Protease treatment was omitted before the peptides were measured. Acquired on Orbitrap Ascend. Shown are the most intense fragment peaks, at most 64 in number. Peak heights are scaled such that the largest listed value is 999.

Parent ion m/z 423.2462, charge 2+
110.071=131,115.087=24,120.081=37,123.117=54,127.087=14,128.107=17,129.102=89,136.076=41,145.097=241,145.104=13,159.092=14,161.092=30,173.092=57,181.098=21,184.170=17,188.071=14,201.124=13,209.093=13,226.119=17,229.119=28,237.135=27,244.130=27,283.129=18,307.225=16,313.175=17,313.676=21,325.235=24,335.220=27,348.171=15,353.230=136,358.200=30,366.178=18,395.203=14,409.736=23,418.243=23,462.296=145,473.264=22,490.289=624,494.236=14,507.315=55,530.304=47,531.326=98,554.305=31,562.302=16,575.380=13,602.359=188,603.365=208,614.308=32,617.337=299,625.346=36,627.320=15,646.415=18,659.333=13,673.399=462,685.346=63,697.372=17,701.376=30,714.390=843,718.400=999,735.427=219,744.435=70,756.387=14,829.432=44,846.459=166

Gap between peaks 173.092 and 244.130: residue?
The interval measures 71.038 and matches alanine (A), residue mass 71.037.

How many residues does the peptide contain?
The peptide is 9 residues long.

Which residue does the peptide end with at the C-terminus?
A (alanine).

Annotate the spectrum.
673.399 → y7
145.097 → a2
602.359 → y6
531.326 → y5
744.435 → y8
173.092 → b2
161.092 → y2
244.130 → b3
418.243 → y4
226.119 → b3-H2O

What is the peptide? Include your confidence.
TAAAIRTAA
Match confidence: 95%

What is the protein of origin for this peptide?
Dynein axonemal assembly factor 5 (DNAAF5, Q86Y56), residues 669 to 677.

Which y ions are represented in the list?
y2, y4, y5, y6, y7 and y8.